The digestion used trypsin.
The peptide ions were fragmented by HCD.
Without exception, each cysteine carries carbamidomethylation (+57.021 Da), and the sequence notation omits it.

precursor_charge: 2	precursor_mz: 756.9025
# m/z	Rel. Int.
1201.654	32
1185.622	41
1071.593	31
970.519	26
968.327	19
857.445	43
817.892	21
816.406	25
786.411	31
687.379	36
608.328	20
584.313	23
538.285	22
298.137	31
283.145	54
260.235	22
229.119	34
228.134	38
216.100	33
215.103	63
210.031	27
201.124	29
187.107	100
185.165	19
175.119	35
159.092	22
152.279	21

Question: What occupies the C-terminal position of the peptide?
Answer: It is lysine (K).

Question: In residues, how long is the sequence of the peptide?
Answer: It has 13 residues.

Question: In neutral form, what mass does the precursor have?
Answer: 1511.790 Da, obtained as 2 × (m/z − 1.00728).

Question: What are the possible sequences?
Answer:
1) DVINTLATFYIDK | 0.99

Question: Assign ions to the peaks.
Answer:
y4 538.285
y6 786.411
y7 857.445
y8 970.519
y9 1071.593
y10 1185.622
b2 215.103
y10-H2O++ 584.313
a2 187.107
internal ID-CO 201.124
internal NT 216.100
internal IN 228.134
internal ID 229.119

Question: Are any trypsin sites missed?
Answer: Missed sites: 0.

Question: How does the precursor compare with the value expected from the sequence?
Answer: The deviation from the calculated m/z of 756.9009 is +2.2 ppm.